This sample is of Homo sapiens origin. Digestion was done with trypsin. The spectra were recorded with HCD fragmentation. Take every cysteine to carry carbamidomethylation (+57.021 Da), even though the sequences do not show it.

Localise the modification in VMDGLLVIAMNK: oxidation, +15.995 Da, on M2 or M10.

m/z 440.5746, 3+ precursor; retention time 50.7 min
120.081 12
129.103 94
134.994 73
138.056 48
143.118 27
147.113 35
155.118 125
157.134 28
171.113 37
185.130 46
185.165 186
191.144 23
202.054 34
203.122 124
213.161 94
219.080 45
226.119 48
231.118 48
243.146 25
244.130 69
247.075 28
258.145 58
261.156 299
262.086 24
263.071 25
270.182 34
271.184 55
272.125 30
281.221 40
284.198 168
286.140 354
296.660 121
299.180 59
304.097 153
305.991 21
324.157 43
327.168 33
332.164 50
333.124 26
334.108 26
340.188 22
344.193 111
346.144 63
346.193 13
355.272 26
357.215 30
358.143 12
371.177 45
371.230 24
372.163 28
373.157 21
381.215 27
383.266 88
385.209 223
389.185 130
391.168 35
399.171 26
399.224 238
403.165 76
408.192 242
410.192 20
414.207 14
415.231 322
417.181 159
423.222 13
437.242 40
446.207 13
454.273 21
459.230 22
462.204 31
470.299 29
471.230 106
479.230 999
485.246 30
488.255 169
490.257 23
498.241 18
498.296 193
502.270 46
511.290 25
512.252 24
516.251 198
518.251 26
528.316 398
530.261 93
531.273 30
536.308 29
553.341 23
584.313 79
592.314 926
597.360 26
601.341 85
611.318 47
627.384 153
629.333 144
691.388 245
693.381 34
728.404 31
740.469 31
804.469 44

Answer: M10 (VMDGLLVIAM(ox)NK). Ion evidence (y4 at 479.230, y5 at 592.314 and y6 at 691.388) fits M10, not M2.

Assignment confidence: 0.99
Labelled peaks: y1-H2O 129.10, GL-CO internal 143.12, y1 147.11, IA-CO internal 157.13, GL internal 171.11, IA internal 185.13, LV-CO internal 185.17, a2 203.12, LV internal 213.16, AM(ox) internal 219.08, b2 231.12, y2-H2O 243.15, y2-NH3 244.13, MD internal 247.08, y2 261.16, M(ox)N internal 262.09, GLL internal 284.20, DGL internal 286.14, y5 2+ 296.66, MDG internal 304.10, IAM(ox) internal 332.16, AM(ox)N internal 333.12, y3-CH4SO 344.19, b3 346.14, y6 2+ 346.19, GLLV internal 383.27, y3-NH3 391.17, DGLL internal 399.22, b4 403.17, y3 408.19, y4-CH4SO 415.23, MDGL internal 417.18, IAM(ox)N internal 446.21, y4-NH3 462.20, y4 479.23, a5 488.26, b5-H2O 498.24, b5 516.25, y5-CH4SO 528.32, y5 592.31, a6 601.34, b6-H2O 611.32, y6-CH4SO 627.38, b6 629.33, y6 691.39, b7 728.40, y7-CH4SO 740.47, y7 804.47